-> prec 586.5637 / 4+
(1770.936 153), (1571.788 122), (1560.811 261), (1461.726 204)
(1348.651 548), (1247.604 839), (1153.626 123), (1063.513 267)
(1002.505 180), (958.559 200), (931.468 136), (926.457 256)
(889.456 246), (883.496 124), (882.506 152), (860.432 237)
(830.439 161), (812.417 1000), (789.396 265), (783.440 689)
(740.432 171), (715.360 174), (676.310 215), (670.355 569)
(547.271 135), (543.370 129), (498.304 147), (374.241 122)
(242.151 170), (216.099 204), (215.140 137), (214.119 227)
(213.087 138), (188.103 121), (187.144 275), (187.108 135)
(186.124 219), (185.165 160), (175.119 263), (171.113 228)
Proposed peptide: KGGALADGIVITPSHNPPEDGGIK - 99%
Precursor mass error: +1.1 ppm
Cleavages seen: 12 of 23
Order not fixed by the main ion series: K1-G2, G3-A6, D7-G8, P13-S14, P18-D20, G21-K24
Peak labels: [(171.113, "internal-GI"), (186.124, "b2"), (187.144, "internal-IT-28"), (215.140, "internal-IT"), (242.151, "internal-GAL"), (374.241, "y4"), (498.304, "b6"), (670.355, "b8"), (715.360, "y7"), (783.440, "b9"), (812.417, "y8"), (882.506, "b10"), (926.457, "y9"), (1063.513, "y10"), (1247.604, "y12"), (1348.651, "y13"), (1461.726, "y14"), (1560.811, "y15")]

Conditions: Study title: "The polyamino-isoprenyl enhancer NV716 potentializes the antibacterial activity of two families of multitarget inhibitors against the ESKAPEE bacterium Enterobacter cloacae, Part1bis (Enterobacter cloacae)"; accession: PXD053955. The sample originates from Enterobacter cloacae. Sample details: strain: ATCC 23355; material: cell lysate; extract: streptavidin enrichment of click-labelled proteins. The protein sample was treated with trypsin for digestion. Spectra were acquired on Q Exactive Plus. Fragment m/z values are singly charged equivalents where a charge could be assigned, and as recorded otherwise.